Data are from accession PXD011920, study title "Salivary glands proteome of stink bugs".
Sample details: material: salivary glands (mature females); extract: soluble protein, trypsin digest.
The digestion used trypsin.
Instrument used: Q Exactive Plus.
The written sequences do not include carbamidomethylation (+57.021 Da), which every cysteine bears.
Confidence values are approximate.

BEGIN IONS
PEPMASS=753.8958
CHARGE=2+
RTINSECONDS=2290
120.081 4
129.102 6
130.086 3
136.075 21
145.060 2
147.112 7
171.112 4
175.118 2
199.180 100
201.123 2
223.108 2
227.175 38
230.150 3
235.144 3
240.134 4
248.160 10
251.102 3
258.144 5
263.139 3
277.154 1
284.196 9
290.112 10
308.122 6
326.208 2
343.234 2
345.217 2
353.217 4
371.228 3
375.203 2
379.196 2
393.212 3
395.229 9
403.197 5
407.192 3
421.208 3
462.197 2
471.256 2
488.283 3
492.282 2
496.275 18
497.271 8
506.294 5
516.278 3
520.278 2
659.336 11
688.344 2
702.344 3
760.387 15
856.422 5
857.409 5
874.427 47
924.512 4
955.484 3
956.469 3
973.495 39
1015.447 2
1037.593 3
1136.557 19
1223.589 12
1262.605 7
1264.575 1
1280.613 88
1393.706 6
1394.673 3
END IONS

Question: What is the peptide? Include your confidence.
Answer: LLGSYVNTYTFTK [99%]

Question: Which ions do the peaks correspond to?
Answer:
mz,ion
120.081,F immonium
129.102,y(1)-H2O
130.086,y(1)-NH3
136.075,Y immonium
145.060,internal GS
147.112,y(1)
171.112,internal LG
199.180,a(2)
223.108,internal SY-CO
227.175,b(2)
230.150,y(2)-H2O
235.144,internal YV-CO
240.134,internal LGS-H2O
248.160,y(2)
251.102,internal SY
258.144,internal LGS
263.139,internal YV
284.196,b(3)
290.112,internal GSY-H2O
308.122,internal GSY
343.234,a(4)
353.217,b(4)-H2O
371.228,b(4)
395.229,y(3)
407.192,internal GSYV
421.208,internal LGSY
496.275,y(4)
516.278,b(5)-H2O
659.336,y(5)
688.344,y(12)-H2O²⁺
760.387,y(6)
856.422,y(7)-H2O
857.409,y(7)-NH3
874.427,y(7)
955.484,y(8)-H2O
956.469,y(8)-NH3
973.495,y(8)
1136.557,y(9)
1223.589,y(10)
1262.605,y(11)-H2O
1280.613,y(11)
1393.706,y(12)

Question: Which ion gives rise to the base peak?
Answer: The peak at m/z 199.180 is a(2): the first 2 residues (LL), charge 1+, minus CO.

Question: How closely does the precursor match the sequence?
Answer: The calculated m/z comes out at 753.8956, for an error of +0.3 ppm.

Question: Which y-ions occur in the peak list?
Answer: y1, y2, y3, y4, y5, y6, y7, y8, y9, y10, y11 and y12.